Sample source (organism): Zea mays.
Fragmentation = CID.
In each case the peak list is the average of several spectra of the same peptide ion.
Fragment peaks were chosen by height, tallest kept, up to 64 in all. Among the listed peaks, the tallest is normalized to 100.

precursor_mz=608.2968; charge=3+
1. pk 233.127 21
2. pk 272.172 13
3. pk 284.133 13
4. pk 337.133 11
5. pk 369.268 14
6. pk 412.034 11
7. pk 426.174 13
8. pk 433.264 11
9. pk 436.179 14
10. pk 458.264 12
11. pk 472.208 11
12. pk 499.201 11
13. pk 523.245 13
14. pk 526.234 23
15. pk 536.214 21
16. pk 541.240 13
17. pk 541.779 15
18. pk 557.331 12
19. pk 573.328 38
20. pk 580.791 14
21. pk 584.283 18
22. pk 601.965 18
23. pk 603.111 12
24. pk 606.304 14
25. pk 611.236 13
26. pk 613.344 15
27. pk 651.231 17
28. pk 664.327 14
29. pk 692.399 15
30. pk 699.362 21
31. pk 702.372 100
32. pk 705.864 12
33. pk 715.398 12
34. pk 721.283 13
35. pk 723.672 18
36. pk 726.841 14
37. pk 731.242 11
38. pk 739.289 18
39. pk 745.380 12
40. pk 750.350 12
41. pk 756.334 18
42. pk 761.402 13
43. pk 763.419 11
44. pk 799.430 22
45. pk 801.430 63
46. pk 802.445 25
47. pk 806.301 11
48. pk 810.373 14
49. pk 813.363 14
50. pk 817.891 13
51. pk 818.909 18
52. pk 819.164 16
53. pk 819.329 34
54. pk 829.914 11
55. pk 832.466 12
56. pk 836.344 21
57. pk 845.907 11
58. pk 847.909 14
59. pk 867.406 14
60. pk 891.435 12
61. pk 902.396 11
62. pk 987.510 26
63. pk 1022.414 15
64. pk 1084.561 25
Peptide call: ADFYNQPWVEDAVIR, almost certain
Residues the ladder does not order: A1-D2, Y4-N5, D11-R15
Interpreted peaks:
573.328: y5
702.372: y6
801.430: y7
987.510: y8
1084.561: y9
745.380: y12^2
818.909: y13^2
611.236: b5
739.289: b6
836.344: b7
1022.414: b8
810.373: y13-NH3^2
867.406: y14-H2O^2
721.283: b6-H2O
819.329: b7-NH3
526.234: NQPW internal
802.445: y7+i